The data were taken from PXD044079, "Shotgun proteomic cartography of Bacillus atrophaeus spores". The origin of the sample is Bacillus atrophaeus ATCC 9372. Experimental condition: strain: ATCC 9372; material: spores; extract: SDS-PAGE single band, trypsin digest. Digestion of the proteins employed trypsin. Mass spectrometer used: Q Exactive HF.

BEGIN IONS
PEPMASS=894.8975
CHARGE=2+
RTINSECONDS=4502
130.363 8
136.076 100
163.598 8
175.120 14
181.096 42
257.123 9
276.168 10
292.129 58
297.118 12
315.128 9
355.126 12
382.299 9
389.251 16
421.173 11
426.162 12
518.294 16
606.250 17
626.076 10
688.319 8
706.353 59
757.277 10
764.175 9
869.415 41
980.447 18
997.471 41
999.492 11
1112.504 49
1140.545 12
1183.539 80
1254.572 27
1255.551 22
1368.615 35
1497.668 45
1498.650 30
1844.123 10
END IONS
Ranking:
1. YQENAADQYGMELTR (prob. 0.99)
Theoretical neutral mass: 1787.7785 Da
Precursor mass error: +1.1 ppm
Explained intensity: 76%
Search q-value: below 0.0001
Organism: Bacillus atrophaeus
Order not shown by the fragments: Y1-Q2, G10-M11
Annotation: 136.08 (Y immonium) | 175.12 (y1) | 257.12 (int(NAA)) | 276.17 (y2) | 292.13 (b2) | 297.12 (int(ENA-H2O)) | 315.13 (int(ENA)) | 389.25 (y3) | 421.17 (b3) | 518.29 (y4) | 606.25 (b5) | 706.35 (y6) | 869.42 (y7) | 980.45 (y8-NH3) | 997.47 (y8) | 1112.50 (y9) | 1183.54 (y10) | 1254.57 (y11) | 1368.62 (y12) | 1497.67 (y13)